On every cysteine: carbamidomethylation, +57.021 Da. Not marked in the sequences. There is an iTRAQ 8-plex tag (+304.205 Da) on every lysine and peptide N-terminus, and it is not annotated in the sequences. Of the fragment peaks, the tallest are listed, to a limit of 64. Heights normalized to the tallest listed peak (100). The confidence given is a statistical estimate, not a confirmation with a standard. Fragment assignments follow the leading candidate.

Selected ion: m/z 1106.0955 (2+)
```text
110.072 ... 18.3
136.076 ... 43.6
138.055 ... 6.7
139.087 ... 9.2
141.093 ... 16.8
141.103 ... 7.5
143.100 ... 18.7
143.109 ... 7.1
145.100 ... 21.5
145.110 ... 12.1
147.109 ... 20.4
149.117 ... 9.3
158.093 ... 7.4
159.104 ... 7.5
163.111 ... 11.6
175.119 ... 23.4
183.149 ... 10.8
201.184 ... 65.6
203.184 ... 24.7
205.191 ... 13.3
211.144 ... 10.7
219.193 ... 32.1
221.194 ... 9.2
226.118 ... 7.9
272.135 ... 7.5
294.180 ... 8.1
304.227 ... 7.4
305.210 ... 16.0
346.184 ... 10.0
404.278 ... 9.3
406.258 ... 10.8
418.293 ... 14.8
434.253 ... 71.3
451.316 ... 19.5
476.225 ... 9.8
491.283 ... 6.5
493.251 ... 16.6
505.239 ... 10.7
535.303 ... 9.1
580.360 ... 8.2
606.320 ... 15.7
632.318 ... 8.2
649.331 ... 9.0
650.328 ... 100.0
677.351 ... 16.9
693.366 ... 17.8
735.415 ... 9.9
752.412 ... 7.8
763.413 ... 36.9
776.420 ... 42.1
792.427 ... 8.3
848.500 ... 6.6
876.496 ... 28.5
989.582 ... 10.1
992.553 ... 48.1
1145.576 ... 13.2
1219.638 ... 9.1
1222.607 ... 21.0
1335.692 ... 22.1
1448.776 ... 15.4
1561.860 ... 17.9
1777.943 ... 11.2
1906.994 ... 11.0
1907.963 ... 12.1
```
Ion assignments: 650.328: b3 | 434.253: b1 | 992.553: y9 | 763.413: b4 | 876.496: b5 | 175.119: y1 | 1335.692: y12 | 1222.607: y11 | 1561.860: y14 | 693.366: y6 | 493.251: y4 | 1448.776: y13 | 1777.943: y16 | 406.258: a1 | 989.582: b6 | 346.184: y3 | 735.415: a4 | 476.225: y4-NH3 | 535.303: b2 | 1219.638: b8 | 632.318: b3-H2O | 272.135: y2-NH3 | 158.093: y1-NH3 | 848.500: a5
First choice: ETDLLLDDSLVSIFGNR, high, 99%
Modified residues: only the fixed ones; Elemental formula: C90[13C]7H159N24[15N]O33; Calculated mass: 2210.1737 Da; Mass error: +1.2 ppm; Bonds covered: 11 of 16; From protein: Peroxiredoxin-5, mitochondrial (PRDX5, P30044); Protein's organism: Homo sapiens; Precursor neutral mass: 2210.176 Da; Residues whose order the peaks leave open: S9-V11, S12-I13, G15-N16

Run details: The analysed material came from Homo sapiens. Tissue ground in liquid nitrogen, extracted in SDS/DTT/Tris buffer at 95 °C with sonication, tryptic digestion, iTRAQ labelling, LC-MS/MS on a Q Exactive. Recorded for this sample: material: uterosacral ligament connective tissue. Enzyme used for proteolysis: trypsin. The instrument in this experiment was Q Exactive.